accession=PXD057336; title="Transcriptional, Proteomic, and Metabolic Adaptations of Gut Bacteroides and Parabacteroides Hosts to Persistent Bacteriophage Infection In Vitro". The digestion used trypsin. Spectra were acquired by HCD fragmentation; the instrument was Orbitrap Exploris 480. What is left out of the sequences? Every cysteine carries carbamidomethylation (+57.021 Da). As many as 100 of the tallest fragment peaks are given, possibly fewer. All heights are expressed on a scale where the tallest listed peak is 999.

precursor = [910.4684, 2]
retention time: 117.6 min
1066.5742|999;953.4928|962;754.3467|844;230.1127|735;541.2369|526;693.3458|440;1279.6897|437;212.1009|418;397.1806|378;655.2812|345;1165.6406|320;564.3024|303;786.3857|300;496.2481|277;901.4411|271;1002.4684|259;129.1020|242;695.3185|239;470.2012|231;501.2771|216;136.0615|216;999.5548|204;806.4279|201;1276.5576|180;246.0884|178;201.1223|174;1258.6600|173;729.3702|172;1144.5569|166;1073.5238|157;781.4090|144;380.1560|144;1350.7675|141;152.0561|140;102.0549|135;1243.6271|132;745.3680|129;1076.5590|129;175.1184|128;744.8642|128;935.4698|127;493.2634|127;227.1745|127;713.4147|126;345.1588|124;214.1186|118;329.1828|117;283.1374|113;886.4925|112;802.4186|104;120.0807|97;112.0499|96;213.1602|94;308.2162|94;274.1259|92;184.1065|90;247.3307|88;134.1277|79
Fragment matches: 102.05 is E immonium, 120.08 is F immonium, 129.10 is y1-H2O, 184.11 is int PN-CO, 212.10 is int PN, 213.16 is int VI, 214.12 is int NV, 283.14 is int PNA, 397.18 is int PNAN, 470.20 is b4, 493.26 is y5, 496.25 is int PNANV, 541.24 is b5, 564.30 is y6, 655.28 is b6, 693.35 is y7, 754.35 is b7, 781.41 is y15++, 806.43 is y8, 935.47 is y9-H2O, 953.49 is y9, 1066.57 is y10, 1165.64 is y11, 1279.69 is y12
Leading candidate: (-17.03)-QFPNANVIFIEASTGTK 0.99
PTMs: cyclisation to pyroglutamate on the N-terminus
Calculated monoisotopic mass: 1818.9152 Da
Error: +3.9 ppm
Intensity explained: 58%
Residues whose order the peaks leave open: Q1-F2, P3-N4, S13-K17
Likely co-fragmented peptide: NMVTGAAQM(+15.99)DGAIIVVAATDGPMPQTR (3+, m/z 911.11): 175.12 is y1, 246.09 is b2, 345.16 is b3, 501.28 is y4, 729.37 is y6, 786.39 is y7, 1002.47 is y9, 1276.56 is b13